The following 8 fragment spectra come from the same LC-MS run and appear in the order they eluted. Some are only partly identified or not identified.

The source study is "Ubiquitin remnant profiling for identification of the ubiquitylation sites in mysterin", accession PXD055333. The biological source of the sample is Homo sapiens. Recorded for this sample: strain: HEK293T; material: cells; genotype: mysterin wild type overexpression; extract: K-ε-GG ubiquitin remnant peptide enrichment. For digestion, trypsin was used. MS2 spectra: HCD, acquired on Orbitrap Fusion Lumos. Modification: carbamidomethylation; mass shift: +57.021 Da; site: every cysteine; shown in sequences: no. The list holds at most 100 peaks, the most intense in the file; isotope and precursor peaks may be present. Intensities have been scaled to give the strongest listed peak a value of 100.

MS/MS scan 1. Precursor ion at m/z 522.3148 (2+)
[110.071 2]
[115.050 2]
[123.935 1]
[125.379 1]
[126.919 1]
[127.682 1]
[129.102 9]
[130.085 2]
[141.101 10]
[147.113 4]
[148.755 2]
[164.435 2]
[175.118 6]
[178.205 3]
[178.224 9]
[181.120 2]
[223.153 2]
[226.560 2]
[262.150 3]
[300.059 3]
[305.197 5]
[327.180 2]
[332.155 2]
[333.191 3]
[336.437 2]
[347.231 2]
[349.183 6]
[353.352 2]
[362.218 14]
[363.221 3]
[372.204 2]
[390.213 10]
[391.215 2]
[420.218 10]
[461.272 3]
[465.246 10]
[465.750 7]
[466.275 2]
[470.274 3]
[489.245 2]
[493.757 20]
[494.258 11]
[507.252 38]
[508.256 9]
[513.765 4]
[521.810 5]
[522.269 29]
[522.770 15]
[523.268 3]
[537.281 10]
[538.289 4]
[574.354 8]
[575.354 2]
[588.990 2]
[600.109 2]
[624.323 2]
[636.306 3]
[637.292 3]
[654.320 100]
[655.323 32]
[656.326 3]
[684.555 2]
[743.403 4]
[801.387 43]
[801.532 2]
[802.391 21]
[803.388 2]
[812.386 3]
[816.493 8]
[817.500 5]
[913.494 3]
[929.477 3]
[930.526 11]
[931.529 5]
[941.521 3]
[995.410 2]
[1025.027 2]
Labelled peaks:
y1 +K	147.113
y3 +SI	347.231
y4 +N	461.272
y5 +L	574.354
y6 +K[GG]	816.493
b3 +INK[GG]	470.274
y1-H2O	129.102
y1-NH3	130.085
y5 13C	575.354
y6 13C	817.500
Candidate: INK[GG]LNSIK (fairly high, 90%)
Calculated monoisotopic mass: 1042.6135 Da
Source protein: ATP-binding cassette sub-family E member 1 (ABCE1, P61221)
Measured neutral mass: 1042.615 Da

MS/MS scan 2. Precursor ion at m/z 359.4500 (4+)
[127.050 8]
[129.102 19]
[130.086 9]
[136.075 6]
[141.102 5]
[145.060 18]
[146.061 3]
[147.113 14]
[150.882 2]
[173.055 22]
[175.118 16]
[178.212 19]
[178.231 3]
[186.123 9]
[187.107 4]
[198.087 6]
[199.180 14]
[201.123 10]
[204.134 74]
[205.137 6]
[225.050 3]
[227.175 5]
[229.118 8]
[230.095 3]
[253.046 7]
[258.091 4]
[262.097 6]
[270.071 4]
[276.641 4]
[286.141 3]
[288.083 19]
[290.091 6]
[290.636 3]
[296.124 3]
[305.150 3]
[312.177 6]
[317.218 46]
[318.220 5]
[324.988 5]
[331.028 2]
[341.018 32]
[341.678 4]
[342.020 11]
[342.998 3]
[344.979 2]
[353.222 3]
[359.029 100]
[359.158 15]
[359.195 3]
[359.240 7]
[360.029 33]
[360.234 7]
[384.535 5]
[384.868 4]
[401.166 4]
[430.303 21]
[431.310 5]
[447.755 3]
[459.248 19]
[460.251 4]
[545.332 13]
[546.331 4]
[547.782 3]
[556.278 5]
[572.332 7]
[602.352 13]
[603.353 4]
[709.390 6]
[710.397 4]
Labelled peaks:
y1 +R	175.118
y2 +H	312.177
y3 +F	459.248
y4 +I	572.332
y5 +H	709.390
y7++ +CK[GG]	556.278
b2 +IL	227.175
a2	199.180
y3 13C	460.251
y5 13C	710.397
Candidate: ILPCK[GG]HIFHR (fairly high, 90%)
Calculated monoisotopic mass: 1433.7714 Da
Source protein: E3 ubiquitin-protein ligase RNF149 (RNF149, Q8NC42)
Measured neutral mass: 1433.771 Da

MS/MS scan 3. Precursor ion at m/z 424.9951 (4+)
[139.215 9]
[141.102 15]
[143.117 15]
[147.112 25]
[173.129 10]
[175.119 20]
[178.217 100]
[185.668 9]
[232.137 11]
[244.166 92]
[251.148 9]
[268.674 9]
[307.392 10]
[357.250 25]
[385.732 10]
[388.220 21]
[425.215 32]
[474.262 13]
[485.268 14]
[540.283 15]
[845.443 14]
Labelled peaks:
y1 +K	147.112
y2 +P	244.166
y3 +L	357.250
b4	485.268
Candidate: KIDQK[GG]AVDSQILPK (medium, 75%) / K[GG]IDQKAVDSQILPK (very low, 15%)
Too few site-determining ions to place the modification firmly.
Source protein: Large ribosomal subunit protein eL6 (RPL6, Q02878)
Measured neutral mass: 1695.951 Da

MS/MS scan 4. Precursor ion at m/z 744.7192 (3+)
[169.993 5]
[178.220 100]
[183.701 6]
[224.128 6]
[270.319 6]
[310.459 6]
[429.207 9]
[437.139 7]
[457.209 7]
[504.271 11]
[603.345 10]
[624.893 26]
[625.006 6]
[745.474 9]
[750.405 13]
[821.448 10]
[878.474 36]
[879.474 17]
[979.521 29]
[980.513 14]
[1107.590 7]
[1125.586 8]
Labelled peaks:
y4	504.271
y5 +V	603.345
y6 +F	750.405
y7 +A	821.448
y8 +G	878.474
y9 +T	979.521
y10 +Q	1107.590
b5	457.209
b10	1125.586
a5	429.207
y8 13C	879.474
Candidate: GGENVK[GG]AINQQTGAFVEISR (fairly high, 90%)
Calculated monoisotopic mass: 2231.1295 Da
Source protein: Far upstream element-binding protein 2 (KHSRP, Q92945)
Measured neutral mass: 2231.136 Da

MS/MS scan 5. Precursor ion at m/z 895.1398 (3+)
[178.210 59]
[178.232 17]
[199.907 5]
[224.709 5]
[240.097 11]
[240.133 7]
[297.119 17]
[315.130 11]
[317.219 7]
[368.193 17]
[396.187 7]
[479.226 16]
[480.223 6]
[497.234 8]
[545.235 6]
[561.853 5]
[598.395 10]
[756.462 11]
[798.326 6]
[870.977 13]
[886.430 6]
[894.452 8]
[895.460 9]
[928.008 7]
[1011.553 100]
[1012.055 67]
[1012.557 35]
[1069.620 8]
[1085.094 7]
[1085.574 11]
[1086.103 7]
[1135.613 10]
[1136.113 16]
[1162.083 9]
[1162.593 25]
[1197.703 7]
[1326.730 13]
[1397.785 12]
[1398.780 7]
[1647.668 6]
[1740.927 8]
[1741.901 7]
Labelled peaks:
y3 +VAK	317.219
y6 +PAL	598.395
y8 +AS	756.462
y11 +QAK[GG]	1197.703
y12 +E	1326.730
y13 +A	1397.785
y17	1740.927
y17++	870.977
y20++ +PAI	1011.553
y21++ +F	1085.094
y22++ +T	1135.613
b3 +EQG	315.130
b2-H2O	240.097
b3-H2O	297.119
b4-H2O	396.187
b5-H2O	497.234
y20++ 13C	1012.055
y20++ 13C2	1012.557
y22++ 13C	1136.113
y13 13C	1398.780
Candidate: EQGVTFPAIGSQAAEQAK[GG]ASPALVAK (fairly high, 90%)
Calculated monoisotopic mass: 2682.3977 Da
Source protein: Signal transducing adapter molecule 1 (STAM, Q92783)
Measured neutral mass: 2682.398 Da

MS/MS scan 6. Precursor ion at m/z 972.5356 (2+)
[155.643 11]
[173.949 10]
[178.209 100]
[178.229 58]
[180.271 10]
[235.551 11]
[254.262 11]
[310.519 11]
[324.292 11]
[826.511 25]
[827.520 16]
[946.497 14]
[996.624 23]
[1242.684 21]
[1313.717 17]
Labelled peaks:
y6	826.511
y8 +GL	996.624
y10 +DM	1242.684
y11 +A	1313.717
y6 13C	827.520
Candidate: LQEFLADMGLPLK[GG]QVK (medium, 80%) / LQEFLADMGLPLKQVK[GG] (very low, 10%)
Too few site-determining ions to place the modification firmly.
Source protein: Cell division control protein 45 homolog (CDC45, O75419)
Measured neutral mass: 1943.057 Da

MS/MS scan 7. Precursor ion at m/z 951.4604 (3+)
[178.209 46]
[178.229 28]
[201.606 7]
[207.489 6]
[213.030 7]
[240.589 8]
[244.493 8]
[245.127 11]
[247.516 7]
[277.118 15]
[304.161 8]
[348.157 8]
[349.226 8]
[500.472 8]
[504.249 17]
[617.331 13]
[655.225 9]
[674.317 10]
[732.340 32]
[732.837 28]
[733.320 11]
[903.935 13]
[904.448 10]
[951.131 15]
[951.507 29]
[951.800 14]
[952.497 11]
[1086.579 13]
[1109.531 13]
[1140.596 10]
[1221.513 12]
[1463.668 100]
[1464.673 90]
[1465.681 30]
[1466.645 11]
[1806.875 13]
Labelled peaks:
y11	1463.668
y11++	732.340
y14 +PFV	1806.875
y14++	903.935
b3 +GVF	304.161
b5 +EA	504.249
b6 +I	617.331
y18-H2O++	1109.531
int PF	245.127
int FE	277.118
int FEA	348.157
y11++ 13C	732.837
y11 13C	1464.673
y11 13C2	1465.681
Candidate: GVFEAIVDQSPFVPEETMEEQK[GG]TK (low, 55%) / GVFEAIVDQSPFVPEETMEEQKTK[GG] (very low, 5%)
Too few site-determining ions to place the modification firmly.
Measured neutral mass: 2851.359 Da

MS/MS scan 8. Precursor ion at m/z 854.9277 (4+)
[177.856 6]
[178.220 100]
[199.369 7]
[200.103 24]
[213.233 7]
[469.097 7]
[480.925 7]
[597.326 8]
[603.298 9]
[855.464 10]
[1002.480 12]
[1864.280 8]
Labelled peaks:
y5	603.298
y17++	1002.480
b2 +AQ	200.103
Candidate: AQVDPLSALK[GG]YLQNDLYITVDHSDPEETK (low, 60%)
Measured neutral mass: 3415.682 Da